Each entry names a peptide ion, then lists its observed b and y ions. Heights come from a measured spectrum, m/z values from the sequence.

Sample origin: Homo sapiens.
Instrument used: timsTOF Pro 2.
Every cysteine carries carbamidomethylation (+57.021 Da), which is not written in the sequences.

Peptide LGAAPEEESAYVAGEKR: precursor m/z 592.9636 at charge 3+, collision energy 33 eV
242.150 [20] "b3"
303.214 [15] "y2"
313.187 [10] "b4"
330.195 [9] "y6(2+)"
489.278 [10] "y4"
490.762 [5] "y9(2+)"
539.282 [6] "b6"
555.283 [21] "y10(2+)"
560.315 [23] "y5"
619.804 [14] "y11(2+)"
659.383 [26] "y6"
684.326 [22] "y12(2+)"
732.852 [100] "y13(2+)"
768.370 [11] "y14(2+)"
797.368 [14] "b8"
803.889 [12] "y15(2+)"
822.447 [18] "y7"
832.400 [9] "y16(2+)"
884.400 [10] "b9"
893.484 [9] "y8"
955.437 [3] "b10"
980.516 [16] "y9"
1109.559 [8] "y10"
1118.500 [4] "b11"
1217.568 [7] "b12"
1238.601 [5] "y11"
1367.644 [4] "y12"
1464.697 [6] "y13"

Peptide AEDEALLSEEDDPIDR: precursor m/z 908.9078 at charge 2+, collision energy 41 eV
290.146 [30] "y2"
316.114 [33] "b3"
403.230 [13] "y3"
445.157 [33] "b4"
500.283 [67] "y4"
516.194 [35] "b5"
615.310 [69] "y5"
629.278 [62] "b6"
730.337 [35] "y6"
742.362 [60] "b7"
829.394 [15] "b8"
859.379 [54] "y7"
958.436 [12] "b9"
988.422 [18] "y8"
1075.454 [100] "y9"
1087.479 [12] "b10"
1188.538 [36] "y10"
1301.622 [19] "y11"
1317.533 [17] "b12"
1372.659 [8] "y12"
1501.702 [5] "y13"

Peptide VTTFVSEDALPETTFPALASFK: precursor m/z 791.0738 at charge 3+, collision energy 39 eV
449.239 [55] "b4"
548.308 [41] "b5"
636.372 [59] "y6"
654.845 [65] "y12(2+)"
733.424 [100] "y7"
879.409 [14] "b8"
880.493 [35] "y8"
950.447 [32] "b9"
981.540 [32] "y9"
1063.531 [57] "b10"
1082.588 [22] "y10"
1308.683 [34] "y12"

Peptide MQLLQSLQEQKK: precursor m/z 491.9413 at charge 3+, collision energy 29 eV
260.106 [28] "b2"
373.190 [28] "b3"
403.266 [9] "y3"
486.274 [26] "b4"
494.775 [89] "y8(2+)"
532.309 [15] "y4"
551.317 [67] "y9(2+)"
607.859 [100] "y10(2+)"
614.333 [17] "b5"
660.367 [68] "y5"
671.888 [14] "y11(2+)"
701.365 [18] "b6"
773.452 [26] "y6"
860.484 [46] "y7"
988.542 [41] "y8"

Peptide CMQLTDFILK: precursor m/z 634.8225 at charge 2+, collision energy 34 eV
260.197 [71] "y2"
292.078 [54] "b2"
420.137 [100] "b3"
520.349 [50] "y4"
533.221 [40] "b4"
634.269 [44] "b5"
635.376 [65] "y5"
736.424 [82] "y6"
749.296 [75] "b6"
849.508 [70] "y7"
896.364 [48] "b7"
977.567 [44] "y8"
1108.607 [42] "y9"